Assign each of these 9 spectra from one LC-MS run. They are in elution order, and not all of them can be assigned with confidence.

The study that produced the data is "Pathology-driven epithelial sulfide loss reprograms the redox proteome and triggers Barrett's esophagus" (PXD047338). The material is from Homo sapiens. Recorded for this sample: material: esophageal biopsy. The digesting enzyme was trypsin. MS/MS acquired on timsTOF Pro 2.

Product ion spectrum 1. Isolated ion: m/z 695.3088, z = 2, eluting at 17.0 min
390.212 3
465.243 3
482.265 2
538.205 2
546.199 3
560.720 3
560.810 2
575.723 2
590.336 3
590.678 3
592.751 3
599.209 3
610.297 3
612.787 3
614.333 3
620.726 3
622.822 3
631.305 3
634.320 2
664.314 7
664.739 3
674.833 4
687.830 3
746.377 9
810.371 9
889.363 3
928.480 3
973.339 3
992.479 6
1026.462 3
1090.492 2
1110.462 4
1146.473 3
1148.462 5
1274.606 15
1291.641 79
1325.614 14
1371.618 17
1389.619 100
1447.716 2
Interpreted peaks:
y4 390.212
y8 810.371
y8-CH4SO 746.377
y10-H3PO4 992.479
y10-CH4SO 1026.462
b5-H3PO4 482.265
b11-H2O 1110.462
precursor 1389.619
Top hit: GNKS[Phospho]ISM[Oxidation]SVAGSR
Confidence in the match: fair
Not ruled out: none close

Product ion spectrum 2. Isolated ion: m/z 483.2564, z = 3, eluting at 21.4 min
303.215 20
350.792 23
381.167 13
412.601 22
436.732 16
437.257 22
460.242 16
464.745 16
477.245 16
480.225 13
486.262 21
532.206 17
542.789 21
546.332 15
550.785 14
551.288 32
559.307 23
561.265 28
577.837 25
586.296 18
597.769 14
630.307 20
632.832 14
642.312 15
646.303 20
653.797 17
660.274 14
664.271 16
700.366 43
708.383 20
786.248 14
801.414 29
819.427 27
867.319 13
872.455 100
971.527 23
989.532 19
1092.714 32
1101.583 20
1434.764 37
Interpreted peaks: no ion series assigned
Top hit: unknown

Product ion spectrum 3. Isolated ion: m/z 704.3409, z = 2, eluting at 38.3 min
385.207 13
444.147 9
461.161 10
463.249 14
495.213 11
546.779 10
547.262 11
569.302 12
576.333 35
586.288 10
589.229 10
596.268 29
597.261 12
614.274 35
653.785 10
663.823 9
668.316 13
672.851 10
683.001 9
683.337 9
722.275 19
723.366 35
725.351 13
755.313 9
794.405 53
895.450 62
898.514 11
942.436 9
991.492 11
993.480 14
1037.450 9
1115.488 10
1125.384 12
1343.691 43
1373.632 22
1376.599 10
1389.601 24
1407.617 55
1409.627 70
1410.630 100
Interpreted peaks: no ion series assigned
Top hit: unknown

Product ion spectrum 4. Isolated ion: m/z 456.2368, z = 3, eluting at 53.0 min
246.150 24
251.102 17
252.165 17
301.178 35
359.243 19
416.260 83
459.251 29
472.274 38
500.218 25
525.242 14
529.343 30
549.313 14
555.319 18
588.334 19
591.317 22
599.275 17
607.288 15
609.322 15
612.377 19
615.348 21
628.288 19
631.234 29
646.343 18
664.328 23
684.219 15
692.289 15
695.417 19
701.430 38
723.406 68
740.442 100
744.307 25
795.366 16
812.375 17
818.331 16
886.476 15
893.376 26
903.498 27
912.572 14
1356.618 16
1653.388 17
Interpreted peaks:
y3 359.243
y4 416.260
y5 529.343
y6 612.377
y7 740.442
y8 903.498
y7-NH3 723.406
y8-NH3 886.476
y11-H2O++ 646.343
Top hit: GKDYYQT[Dehydrated]LGLAR
Confidence in the match: good
Not ruled out: none close
PTMs: dehydration on T7 | Bond coverage: 6 of 11 | Order not fixed by the main ion series: G1-Y4, L10-R12

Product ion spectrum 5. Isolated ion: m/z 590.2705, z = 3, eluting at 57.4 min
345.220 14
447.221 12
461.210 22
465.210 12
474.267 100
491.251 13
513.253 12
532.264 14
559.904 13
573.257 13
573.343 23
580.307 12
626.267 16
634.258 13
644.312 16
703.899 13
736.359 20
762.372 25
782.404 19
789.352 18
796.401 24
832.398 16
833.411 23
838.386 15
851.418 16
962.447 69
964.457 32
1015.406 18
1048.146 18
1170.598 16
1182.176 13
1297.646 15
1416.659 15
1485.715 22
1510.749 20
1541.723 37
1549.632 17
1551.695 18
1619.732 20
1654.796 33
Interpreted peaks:
y3 345.220
y4 474.267
y5 573.343
y7 833.411
y8 962.447
y14 1654.796
b6 644.312
b7-H2O 789.352
b9-H2O 1015.406
Top hit: NKDQGTYED[Dehydrated]YVEGLR
Confidence in the match: speculative
Not ruled out: NKDQGT[Dehydrated]YEDYVEGLR (speculative); NKDQGTYE[Dehydrated]DYVEGLR (speculative); NKD[Dehydrated]QGTYEDYVEGLR (speculative)
Localization is not certain.

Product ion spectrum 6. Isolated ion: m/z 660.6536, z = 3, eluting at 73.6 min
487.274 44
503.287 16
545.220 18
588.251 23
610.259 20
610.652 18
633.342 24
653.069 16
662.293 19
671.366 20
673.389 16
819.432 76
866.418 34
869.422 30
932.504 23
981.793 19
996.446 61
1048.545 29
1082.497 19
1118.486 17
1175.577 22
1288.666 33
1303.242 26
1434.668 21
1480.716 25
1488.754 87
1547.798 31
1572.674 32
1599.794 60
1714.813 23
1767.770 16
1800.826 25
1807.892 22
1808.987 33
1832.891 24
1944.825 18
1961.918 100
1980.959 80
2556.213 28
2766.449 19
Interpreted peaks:
y4 633.342
y5 819.432
y6 932.504
y8 1175.577
y9 1288.666
y11 1488.754
y13++ 866.418
y14 1832.891
y3-H2O 487.274
y10-H2O++ 671.366
y12-NH3 1599.794
y13-NH3 1714.813
Top hit: M[Oxidation]TDQEAIQDLWQW[Oxidation]RK
Confidence in the match: speculative
Not ruled out: none close

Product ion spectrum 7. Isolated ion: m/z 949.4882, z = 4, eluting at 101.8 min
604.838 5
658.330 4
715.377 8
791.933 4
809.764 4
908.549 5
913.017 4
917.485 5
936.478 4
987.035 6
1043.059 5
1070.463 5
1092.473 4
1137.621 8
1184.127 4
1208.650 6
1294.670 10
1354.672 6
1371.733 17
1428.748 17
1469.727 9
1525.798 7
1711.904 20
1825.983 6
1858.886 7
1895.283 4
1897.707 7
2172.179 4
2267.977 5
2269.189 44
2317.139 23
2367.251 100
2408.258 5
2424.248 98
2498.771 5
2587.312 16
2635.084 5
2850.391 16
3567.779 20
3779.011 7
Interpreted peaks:
y14 1469.727
y15++ 791.933
y16 1711.904
y22 2367.251
y22++ 1184.127
y23 2424.248
y24 2587.312
b8 908.549
b10 1137.621
b11 1208.650
b11++ 604.838
b12 1371.733
b13 1428.748
b14 1525.798
Top hit: LITKPQNLNDAYGPPSNFLEIDVS[Formyl]NPQTVGVGRGR
Confidence in the match: speculative
Not ruled out: LITKPQNLNDAYGPPSNFLEIDVSNPQT[Formyl]VGVGRGR (speculative)
Localization is not certain.

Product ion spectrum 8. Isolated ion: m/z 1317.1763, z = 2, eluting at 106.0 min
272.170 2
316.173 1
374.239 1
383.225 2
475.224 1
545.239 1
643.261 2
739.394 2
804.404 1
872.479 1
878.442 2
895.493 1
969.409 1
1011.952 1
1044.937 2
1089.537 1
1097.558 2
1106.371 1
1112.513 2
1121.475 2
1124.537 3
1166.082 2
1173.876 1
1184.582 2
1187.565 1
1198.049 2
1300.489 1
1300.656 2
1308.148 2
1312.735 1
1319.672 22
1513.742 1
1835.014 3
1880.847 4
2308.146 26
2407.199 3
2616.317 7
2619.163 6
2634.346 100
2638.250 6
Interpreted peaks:
y2 272.170
y9 1124.537
y21 2308.146
y22 2407.199
b7 739.394
b9 895.493
y14-H2O++ 804.404
Top hit: LIVPNSN[Deamidated]GVITTTPTPPGQYFYPR
Confidence in the match: tentative
Not ruled out: LIVPN[Deamidated]SNGVITTTPTPPGQYFYPR (speculative)
Localization is not certain.

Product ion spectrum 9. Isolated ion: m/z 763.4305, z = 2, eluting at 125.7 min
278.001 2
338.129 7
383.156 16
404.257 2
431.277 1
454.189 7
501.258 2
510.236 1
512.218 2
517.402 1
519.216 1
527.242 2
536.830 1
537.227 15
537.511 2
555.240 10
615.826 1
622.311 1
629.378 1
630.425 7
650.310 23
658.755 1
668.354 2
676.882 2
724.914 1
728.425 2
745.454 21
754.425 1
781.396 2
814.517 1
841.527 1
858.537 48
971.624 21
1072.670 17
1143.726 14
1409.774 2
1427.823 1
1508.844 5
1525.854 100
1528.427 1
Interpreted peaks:
y3 404.257
y5 630.425
y6 745.454
y7 858.537
y8 971.624
y9 1072.670
y9++ 536.830
y10 1143.726
b4 383.156
b5 454.189
b6 555.240
b8 781.396
y6-NH3 728.425
y7-NH3 841.527
y12-NH3++ 676.882
b6-H2O 537.227
b7-H2O 650.310
a6 527.242
precursor-H2O++ 754.425
precursor 1525.854
Top hit: GVD[Dehydrated]EATIIDILTKR
Confidence in the match: tentative
Not ruled out: GVDE[Dehydrated]ATIIDILTKR (speculative)
Localization is not certain.